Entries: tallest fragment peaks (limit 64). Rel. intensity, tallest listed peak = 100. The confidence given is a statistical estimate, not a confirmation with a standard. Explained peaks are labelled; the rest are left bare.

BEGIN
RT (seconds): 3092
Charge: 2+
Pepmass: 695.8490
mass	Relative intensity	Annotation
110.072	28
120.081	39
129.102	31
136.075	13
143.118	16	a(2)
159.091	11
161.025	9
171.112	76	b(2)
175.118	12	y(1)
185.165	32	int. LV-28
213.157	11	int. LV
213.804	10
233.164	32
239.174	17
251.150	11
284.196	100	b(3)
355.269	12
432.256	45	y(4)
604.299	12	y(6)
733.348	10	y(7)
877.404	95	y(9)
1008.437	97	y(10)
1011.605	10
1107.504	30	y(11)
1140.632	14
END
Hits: {"VALVMGSEGDGLSR": "very likely, 90%"}
PTMs: none
Elemental formula: C57H99N17O21S
Theoretical neutral mass: 1389.6922 Da
Mass error: -6.3 ppm
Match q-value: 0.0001

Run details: The sample analysed here came from Microbacterium sp. Cleavage enzyme: trypsin. Instrument = Q Exactive HF.